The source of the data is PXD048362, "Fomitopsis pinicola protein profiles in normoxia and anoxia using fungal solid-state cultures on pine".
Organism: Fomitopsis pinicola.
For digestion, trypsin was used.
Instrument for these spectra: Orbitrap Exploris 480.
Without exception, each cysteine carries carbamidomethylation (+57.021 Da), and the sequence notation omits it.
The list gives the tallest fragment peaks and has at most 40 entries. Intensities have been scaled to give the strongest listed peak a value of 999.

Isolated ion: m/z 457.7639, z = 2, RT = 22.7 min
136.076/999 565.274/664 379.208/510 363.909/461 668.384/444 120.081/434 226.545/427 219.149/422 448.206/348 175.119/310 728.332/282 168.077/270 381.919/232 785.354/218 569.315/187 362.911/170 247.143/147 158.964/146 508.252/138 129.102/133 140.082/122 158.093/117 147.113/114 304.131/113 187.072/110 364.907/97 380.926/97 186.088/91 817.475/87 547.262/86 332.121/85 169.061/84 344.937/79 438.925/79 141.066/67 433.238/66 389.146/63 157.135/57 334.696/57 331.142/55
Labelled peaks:
* 668.38 = y6+
* 120.08 = imm. F
* 219.15 = a2+
* 175.12 = y1+
* 569.32 = y5+
* 247.14 = b2+
* 158.09 = y1-NH3+
* 334.70 = y6++
Top candidate: FVVGSHLR (confidence 0.90)
Modified residues: none
Formula: C42H67N13O10
Precursor error: -0.2 ppm
Bonds covered: 3 of 7
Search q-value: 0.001
Order not fixed by the main ion series: F1-V2, G4-L7
Likely co-fragmented peptide: QGYGEGFR, 2+, precursor 457.21. Ions: b2+ 186.09, y3+ 379.21, y4+ 508.25, y5+ 565.27, y6+ 728.33, y7+ 785.35